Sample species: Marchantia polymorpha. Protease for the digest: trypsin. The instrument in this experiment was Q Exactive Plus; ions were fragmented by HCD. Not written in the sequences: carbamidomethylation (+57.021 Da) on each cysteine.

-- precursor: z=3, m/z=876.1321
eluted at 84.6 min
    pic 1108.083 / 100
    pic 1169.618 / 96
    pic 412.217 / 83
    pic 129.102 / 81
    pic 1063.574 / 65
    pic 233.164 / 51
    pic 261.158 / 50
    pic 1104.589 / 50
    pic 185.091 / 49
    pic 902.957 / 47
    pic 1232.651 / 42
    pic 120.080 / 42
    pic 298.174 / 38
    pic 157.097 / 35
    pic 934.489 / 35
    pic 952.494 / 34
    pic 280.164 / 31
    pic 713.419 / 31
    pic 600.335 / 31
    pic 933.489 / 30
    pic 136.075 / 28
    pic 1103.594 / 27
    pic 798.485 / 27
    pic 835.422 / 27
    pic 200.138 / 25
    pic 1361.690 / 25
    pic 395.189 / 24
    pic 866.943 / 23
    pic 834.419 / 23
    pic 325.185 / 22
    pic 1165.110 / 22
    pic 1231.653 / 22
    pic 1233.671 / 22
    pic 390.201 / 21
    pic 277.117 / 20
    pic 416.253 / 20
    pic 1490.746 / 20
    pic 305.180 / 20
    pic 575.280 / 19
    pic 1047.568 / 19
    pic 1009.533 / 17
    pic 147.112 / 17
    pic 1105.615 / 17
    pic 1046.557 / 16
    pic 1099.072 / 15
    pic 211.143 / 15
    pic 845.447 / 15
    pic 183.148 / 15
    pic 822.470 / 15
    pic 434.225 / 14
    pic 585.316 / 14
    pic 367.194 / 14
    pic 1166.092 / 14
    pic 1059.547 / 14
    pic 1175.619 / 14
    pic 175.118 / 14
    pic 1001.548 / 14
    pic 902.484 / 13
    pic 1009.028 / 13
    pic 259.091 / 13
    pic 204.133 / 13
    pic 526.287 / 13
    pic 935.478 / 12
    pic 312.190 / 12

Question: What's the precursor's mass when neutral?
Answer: It is 2625.374 Da, since (m/z − 1.00728) × 3 gives that value.

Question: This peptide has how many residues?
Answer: Number of residues: 25.

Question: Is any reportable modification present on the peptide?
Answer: Yes, deamidation on N9.

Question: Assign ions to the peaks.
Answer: 1108.083 [y21(2+)], 1169.618 [y11], 412.217 [b4], 129.102 [y1-H2O], 185.091 [b2], 902.957 [y17(2+)], 298.174 [b3], 157.097 [a2], 952.494 [y18(2+)], 280.164 [b3-H2O], 713.419 [y7], 600.335 [y6], 136.075 [immonium Y], 200.138 [y2-H2O], 395.189 [b4-NH3], 325.185 [int(PLN)], 1165.110 [y22(2+)], 1231.653 [b24-H2O(2+)], 416.253 [y4], 1009.533 [y19(2+)+i], 147.112 [y1], 1099.072 [y21-H2O(2+)], 211.143 [int(PL)], 845.447 [y16(2+)], 183.148 [int(PL-CO)], 822.470 [b8], 585.316 [y11(2+)], 1059.547 [y20(2+)], 1009.028 [y19(2+)], 526.287 [int(PTLVN(deam))], 312.190 [int(PTL)]

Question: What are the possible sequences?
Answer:
1. SPLNPTLVN(deam)GYTAKPLMDLPSPTAK [very strong]

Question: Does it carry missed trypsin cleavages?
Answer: Missed sites: 0.